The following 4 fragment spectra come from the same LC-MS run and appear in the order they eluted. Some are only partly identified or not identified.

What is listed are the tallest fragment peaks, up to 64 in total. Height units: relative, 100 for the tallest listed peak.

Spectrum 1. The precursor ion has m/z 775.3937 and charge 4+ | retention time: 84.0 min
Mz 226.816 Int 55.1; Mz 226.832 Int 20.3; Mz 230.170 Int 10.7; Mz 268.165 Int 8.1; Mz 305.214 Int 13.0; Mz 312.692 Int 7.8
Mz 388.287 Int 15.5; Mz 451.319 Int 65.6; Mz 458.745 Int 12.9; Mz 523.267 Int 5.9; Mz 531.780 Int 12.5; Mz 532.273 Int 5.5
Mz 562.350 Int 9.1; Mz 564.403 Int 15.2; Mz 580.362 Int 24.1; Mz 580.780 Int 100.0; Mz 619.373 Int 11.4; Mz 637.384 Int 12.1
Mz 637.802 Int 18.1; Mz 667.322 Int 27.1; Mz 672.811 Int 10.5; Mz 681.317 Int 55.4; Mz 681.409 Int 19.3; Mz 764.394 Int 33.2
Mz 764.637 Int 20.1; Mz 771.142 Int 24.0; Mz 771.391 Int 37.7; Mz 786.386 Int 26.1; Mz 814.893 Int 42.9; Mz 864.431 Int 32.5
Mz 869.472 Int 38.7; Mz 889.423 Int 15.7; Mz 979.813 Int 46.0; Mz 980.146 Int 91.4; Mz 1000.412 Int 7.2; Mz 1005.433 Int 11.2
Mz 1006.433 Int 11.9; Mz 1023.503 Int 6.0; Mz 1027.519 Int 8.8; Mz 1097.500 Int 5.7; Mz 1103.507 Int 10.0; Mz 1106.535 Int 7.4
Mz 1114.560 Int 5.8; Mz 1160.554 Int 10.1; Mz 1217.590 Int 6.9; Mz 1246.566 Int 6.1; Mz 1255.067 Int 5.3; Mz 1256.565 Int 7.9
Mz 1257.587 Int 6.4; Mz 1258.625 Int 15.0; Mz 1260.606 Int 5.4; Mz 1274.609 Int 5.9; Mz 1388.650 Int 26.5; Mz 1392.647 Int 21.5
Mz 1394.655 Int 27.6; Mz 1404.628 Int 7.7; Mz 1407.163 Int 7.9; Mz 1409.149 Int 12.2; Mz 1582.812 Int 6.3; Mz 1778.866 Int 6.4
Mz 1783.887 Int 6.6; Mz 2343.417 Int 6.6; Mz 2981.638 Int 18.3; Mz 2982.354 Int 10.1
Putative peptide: no peptide assigned

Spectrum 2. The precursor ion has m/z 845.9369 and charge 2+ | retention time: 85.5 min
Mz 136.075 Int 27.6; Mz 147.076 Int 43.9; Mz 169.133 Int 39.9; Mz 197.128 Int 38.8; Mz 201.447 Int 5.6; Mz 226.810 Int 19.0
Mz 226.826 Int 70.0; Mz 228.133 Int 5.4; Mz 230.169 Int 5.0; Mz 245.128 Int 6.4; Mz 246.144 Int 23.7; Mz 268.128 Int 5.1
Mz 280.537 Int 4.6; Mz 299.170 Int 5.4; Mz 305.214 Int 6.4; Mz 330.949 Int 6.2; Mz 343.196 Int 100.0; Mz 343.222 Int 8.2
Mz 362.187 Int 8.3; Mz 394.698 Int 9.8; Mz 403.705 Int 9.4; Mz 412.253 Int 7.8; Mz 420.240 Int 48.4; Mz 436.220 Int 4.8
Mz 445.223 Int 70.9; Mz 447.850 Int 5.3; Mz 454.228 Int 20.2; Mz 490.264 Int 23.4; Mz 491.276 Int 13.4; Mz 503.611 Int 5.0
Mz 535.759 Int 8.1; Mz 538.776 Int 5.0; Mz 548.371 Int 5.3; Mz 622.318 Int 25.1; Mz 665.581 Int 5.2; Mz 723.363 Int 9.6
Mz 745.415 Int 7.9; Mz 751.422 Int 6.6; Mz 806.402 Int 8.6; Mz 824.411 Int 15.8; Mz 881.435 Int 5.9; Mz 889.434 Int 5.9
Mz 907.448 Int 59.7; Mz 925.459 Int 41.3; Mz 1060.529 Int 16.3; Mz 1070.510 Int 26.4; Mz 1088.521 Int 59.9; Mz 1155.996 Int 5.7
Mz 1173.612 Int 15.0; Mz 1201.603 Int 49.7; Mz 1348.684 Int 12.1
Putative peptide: (+304.21)-N(+0.98)AMTTTYLFPVQ
Confidence: 99%
Protein: AraC effector-binding domain-containing protein (Bd2765, Q6MJL0) | Position in protein: 167-178
Peak assignments:
Mz 136.075 Int 27.6 Y immonium; Mz 147.076 Int 43.9 y1; Mz 169.133 Int 39.9 PV-28 internal; Mz 197.128 Int 38.8 PV internal; Mz 201.447 Int 5.6 none; Mz 226.810 Int 19.0 none
Mz 226.826 Int 70.0 none; Mz 228.133 Int 5.4 y2-18; Mz 230.169 Int 5.0 none; Mz 245.128 Int 6.4 FP internal; Mz 246.144 Int 23.7 y2; Mz 268.128 Int 5.1 none
Mz 280.537 Int 4.6 none; Mz 299.170 Int 5.4 none; Mz 305.214 Int 6.4 intact tag; Mz 330.949 Int 6.2 none; Mz 343.196 Int 100.0 y3; Mz 343.222 Int 8.2 none
Mz 362.187 Int 8.3 none; Mz 394.698 Int 9.8 none; Mz 403.705 Int 9.4 none; Mz 412.253 Int 7.8 none; Mz 420.240 Int 48.4 b1; Mz 436.220 Int 4.8 none
Mz 445.223 Int 70.9 none; Mz 447.850 Int 5.3 none; Mz 454.228 Int 20.2 none; Mz 490.264 Int 23.4 y4; Mz 491.276 Int 13.4 b2; Mz 503.611 Int 5.0 none
Mz 535.759 Int 8.1 none; Mz 538.776 Int 5.0 none; Mz 548.371 Int 5.3 none; Mz 622.318 Int 25.1 b3; Mz 665.581 Int 5.2 none; Mz 723.363 Int 9.6 b4
Mz 745.415 Int 7.9 none; Mz 751.422 Int 6.6 none; Mz 806.402 Int 8.6 b5-18; Mz 824.411 Int 15.8 b5; Mz 881.435 Int 5.9 none; Mz 889.434 Int 5.9 none
Mz 907.448 Int 59.7 b6-18; Mz 925.459 Int 41.3 b6; Mz 1060.529 Int 16.3 a7; Mz 1070.510 Int 26.4 b7-18; Mz 1088.521 Int 59.9 b7; Mz 1155.996 Int 5.7 none
Mz 1173.612 Int 15.0 a8; Mz 1201.603 Int 49.7 b8; Mz 1348.684 Int 12.1 b9

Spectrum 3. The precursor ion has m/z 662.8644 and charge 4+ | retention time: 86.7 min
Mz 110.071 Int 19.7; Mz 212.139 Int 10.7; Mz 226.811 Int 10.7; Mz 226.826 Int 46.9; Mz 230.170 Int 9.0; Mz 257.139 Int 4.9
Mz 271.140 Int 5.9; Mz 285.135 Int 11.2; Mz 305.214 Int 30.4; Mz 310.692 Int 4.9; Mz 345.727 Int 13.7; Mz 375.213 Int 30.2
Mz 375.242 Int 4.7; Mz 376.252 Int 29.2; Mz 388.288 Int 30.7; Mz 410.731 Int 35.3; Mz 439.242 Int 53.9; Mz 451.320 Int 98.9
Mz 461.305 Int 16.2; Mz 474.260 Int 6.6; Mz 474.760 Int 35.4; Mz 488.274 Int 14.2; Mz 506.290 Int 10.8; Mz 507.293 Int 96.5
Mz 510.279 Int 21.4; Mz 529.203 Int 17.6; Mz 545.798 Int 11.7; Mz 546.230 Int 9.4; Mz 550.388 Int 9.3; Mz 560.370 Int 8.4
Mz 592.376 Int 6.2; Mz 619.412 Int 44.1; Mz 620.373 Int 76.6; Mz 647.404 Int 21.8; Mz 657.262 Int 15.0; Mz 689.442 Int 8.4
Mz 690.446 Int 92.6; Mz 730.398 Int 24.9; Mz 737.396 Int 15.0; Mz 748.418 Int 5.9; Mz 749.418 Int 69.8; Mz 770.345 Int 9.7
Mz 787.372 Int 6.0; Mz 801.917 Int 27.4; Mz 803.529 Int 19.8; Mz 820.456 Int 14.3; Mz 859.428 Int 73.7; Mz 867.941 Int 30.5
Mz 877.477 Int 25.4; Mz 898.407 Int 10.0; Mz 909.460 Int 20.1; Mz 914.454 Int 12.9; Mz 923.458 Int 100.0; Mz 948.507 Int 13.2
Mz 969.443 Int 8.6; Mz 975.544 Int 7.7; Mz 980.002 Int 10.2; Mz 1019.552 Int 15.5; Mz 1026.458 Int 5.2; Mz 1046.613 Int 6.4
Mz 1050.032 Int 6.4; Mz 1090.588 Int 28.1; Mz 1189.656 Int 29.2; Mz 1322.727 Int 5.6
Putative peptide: (+304.21)-AMIEAGAAAVHFEDQLAS(-18.01)VK(+304.21)
Confidence: 90%
Peak assignments:
Mz 110.071 Int 19.7 H immonium; Mz 212.139 Int 10.7 none; Mz 226.811 Int 10.7 none; Mz 226.826 Int 46.9 none; Mz 230.170 Int 9.0 none; Mz 257.139 Int 4.9 HF-28 internal
Mz 271.140 Int 5.9 AGAA internal; Mz 285.135 Int 11.2 HF internal; Mz 305.214 Int 30.4 intact tag; Mz 310.692 Int 4.9 none; Mz 345.727 Int 13.7 y4^2; Mz 375.213 Int 30.2 none
Mz 375.242 Int 4.7 none; Mz 376.252 Int 29.2 b1; Mz 388.288 Int 30.7 none; Mz 410.731 Int 35.3 none; Mz 439.242 Int 53.9 none; Mz 451.320 Int 98.9 y1
Mz 461.305 Int 16.2 none; Mz 474.260 Int 6.6 none; Mz 474.760 Int 35.4 none; Mz 488.274 Int 14.2 none; Mz 506.290 Int 10.8 none; Mz 507.293 Int 96.5 b2
Mz 510.279 Int 21.4 none; Mz 529.203 Int 17.6 HFED internal; Mz 545.798 Int 11.7 none; Mz 546.230 Int 9.4 none; Mz 550.388 Int 9.3 y2; Mz 560.370 Int 8.4 none
Mz 592.376 Int 6.2 a3; Mz 619.412 Int 44.1 y3; Mz 620.373 Int 76.6 b3; Mz 647.404 Int 21.8 none; Mz 657.262 Int 15.0 none; Mz 689.442 Int 8.4 none
Mz 690.446 Int 92.6 y4; Mz 730.398 Int 24.9 y10^2; Mz 737.396 Int 15.0 b12^2; Mz 748.418 Int 5.9 none; Mz 749.418 Int 69.8 b4; Mz 770.345 Int 9.7 none
Mz 787.372 Int 6.0 none; Mz 801.917 Int 27.4 b13^2; Mz 803.529 Int 19.8 y5; Mz 820.456 Int 14.3 b5; Mz 859.428 Int 73.7 b14^2; Mz 867.941 Int 30.5 none
Mz 877.477 Int 25.4 b6; Mz 898.407 Int 10.0 none; Mz 909.460 Int 20.1 none; Mz 914.454 Int 12.9 b15-18^2; Mz 923.458 Int 100.0 b15^2; Mz 948.507 Int 13.2 b7
Mz 969.443 Int 8.6 none; Mz 975.544 Int 7.7 none; Mz 980.002 Int 10.2 b16^2; Mz 1019.552 Int 15.5 b8; Mz 1026.458 Int 5.2 none; Mz 1046.613 Int 6.4 y7
Mz 1050.032 Int 6.4 b18^2; Mz 1090.588 Int 28.1 b9; Mz 1189.656 Int 29.2 b10; Mz 1322.727 Int 5.6 y9

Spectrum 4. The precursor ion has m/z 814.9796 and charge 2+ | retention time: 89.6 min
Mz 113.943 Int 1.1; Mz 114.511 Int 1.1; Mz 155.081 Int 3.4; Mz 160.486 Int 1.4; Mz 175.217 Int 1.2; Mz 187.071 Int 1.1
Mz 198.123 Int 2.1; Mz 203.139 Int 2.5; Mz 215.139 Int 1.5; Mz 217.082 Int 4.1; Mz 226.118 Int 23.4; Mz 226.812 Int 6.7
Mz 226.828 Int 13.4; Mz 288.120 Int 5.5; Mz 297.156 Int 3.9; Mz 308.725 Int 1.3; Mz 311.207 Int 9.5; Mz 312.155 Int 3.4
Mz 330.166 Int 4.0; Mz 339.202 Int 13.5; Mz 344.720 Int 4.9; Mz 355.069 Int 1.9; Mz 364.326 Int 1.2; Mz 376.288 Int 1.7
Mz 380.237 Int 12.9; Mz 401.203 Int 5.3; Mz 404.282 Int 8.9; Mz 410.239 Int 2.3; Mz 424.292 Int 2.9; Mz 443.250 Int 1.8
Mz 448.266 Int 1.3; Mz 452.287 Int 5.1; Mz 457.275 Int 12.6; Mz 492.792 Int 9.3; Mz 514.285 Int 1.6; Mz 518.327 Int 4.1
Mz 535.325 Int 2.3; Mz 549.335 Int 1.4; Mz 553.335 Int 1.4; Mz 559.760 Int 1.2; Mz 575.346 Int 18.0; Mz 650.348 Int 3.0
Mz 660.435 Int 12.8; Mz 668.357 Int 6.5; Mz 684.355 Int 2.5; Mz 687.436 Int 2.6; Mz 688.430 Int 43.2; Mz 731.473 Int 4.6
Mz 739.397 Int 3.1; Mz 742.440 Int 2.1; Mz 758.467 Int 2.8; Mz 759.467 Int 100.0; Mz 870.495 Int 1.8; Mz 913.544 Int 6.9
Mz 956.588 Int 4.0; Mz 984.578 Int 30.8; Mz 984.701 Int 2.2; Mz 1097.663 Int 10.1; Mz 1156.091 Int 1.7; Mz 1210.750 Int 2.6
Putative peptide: (+304.21)-VNGIAPGAILTDAL
Confidence: 99%
Peak assignments:
Mz 113.943 Int 1.1 none; Mz 114.511 Int 1.1 none; Mz 155.081 Int 3.4 PG internal; Mz 160.486 Int 1.4 none; Mz 175.217 Int 1.2 none; Mz 187.071 Int 1.1 DA internal
Mz 198.123 Int 2.1 none; Mz 203.139 Int 2.5 y2; Mz 215.139 Int 1.5 LT internal; Mz 217.082 Int 4.1 TD internal; Mz 226.118 Int 23.4 APG internal; Mz 226.812 Int 6.7 none
Mz 226.828 Int 13.4 none; Mz 288.120 Int 5.5 TDA internal; Mz 297.156 Int 3.9 APGA internal; Mz 308.725 Int 1.3 none; Mz 311.207 Int 9.5 none; Mz 312.155 Int 3.4 LTD-18 internal
Mz 330.166 Int 4.0 LTD internal; Mz 339.202 Int 13.5 GIAP internal; Mz 344.720 Int 4.9 none; Mz 355.069 Int 1.9 none; Mz 364.326 Int 1.2 none; Mz 376.288 Int 1.7 a1
Mz 380.237 Int 12.9 none; Mz 401.203 Int 5.3 y4-18; Mz 404.282 Int 8.9 b1; Mz 410.239 Int 2.3 none; Mz 424.292 Int 2.9 none; Mz 443.250 Int 1.8 ILTD internal
Mz 448.266 Int 1.3 none; Mz 452.287 Int 5.1 PGAIL internal; Mz 457.275 Int 12.6 none; Mz 492.792 Int 9.3 none; Mz 514.285 Int 1.6 y5-18; Mz 518.327 Int 4.1 b2
Mz 535.325 Int 2.3 none; Mz 549.335 Int 1.4 none; Mz 553.335 Int 1.4 PGAILT internal; Mz 559.760 Int 1.2 none; Mz 575.346 Int 18.0 b3; Mz 650.348 Int 3.0 none
Mz 660.435 Int 12.8 a4; Mz 668.357 Int 6.5 none; Mz 684.355 Int 2.5 none; Mz 687.436 Int 2.6 none; Mz 688.430 Int 43.2 b4; Mz 731.473 Int 4.6 a5
Mz 739.397 Int 3.1 none; Mz 742.440 Int 2.1 b5-17; Mz 758.467 Int 2.8 none; Mz 759.467 Int 100.0 b5; Mz 870.495 Int 1.8 y9; Mz 913.544 Int 6.9 b7
Mz 956.588 Int 4.0 a8; Mz 984.578 Int 30.8 b8; Mz 984.701 Int 2.2 none; Mz 1097.663 Int 10.1 b9; Mz 1156.091 Int 1.7 none; Mz 1210.750 Int 2.6 b10

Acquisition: Protease used: trypsin. Spectrometer: Orbitrap Fusion Lumos.